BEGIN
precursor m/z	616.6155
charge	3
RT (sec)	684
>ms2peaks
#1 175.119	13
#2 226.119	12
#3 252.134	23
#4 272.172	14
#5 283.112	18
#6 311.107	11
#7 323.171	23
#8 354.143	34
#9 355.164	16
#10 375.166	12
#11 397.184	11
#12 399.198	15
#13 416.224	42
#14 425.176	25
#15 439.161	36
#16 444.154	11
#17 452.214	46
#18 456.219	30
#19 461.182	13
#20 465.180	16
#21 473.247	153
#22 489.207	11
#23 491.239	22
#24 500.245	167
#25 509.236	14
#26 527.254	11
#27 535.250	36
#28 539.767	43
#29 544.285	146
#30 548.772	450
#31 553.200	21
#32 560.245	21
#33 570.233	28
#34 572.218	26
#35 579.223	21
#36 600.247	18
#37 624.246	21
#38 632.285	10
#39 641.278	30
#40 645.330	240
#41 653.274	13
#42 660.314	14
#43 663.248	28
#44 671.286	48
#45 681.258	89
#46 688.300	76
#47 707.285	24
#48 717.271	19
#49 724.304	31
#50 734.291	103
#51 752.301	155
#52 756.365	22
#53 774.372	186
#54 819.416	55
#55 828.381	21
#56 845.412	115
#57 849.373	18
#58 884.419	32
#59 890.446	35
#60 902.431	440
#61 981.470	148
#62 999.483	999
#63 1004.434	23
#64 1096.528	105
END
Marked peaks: 175.119 y1 | 226.119 internal GAP | 252.134 internal PPG | 283.112 a2 | 311.107 b2 | 323.171 y7^2+ | 375.166 b3-CH4SO | 399.198 y4-NH3 | 416.224 y4 | 439.161 b3 | 452.214 internal PPGAE | 456.219 y5-NH3 | 473.247 y5 | 489.207 b5-CH4SO | 491.239 y11-H2O^2+ | 500.245 y11^2+ | 527.254 y6-NH3 | 539.767 y12-H2O^2+ | 544.285 y6 | 548.772 y12^2+ | 553.200 b5 | 560.245 b6-CH4SO | 624.246 b6 | 645.330 y7 | 653.274 a7 | 663.248 b7-H2O | 681.258 b7 | 688.300 b8-CH4SO | 724.304 a8 | 734.291 b8-H2O | 752.301 b8 | 756.365 y8-H2O | 774.372 y8 | 828.381 y9-NH3 | 845.412 y9 | 884.419 y10-H2O | 902.431 y10 | 981.470 y11-H2O | 999.483 y11 | 1096.528 y12
Peptide: M[+15.9949]YQGGAGAPPGAETAGPGSR, probability 99%
PTMs: oxidation on M1
Elemental formula: C76H118N24O28S
Monoisotopic mass: 1846.8268 Da
Backbone bonds with an ion: 15 of 19

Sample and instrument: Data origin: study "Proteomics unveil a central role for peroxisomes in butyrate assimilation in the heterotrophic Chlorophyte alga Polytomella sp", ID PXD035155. Species sampled: Polytomella sp. SAG 198.80. For digestion, trypsin was used. Instrument of acquisition: Q Exactive HF.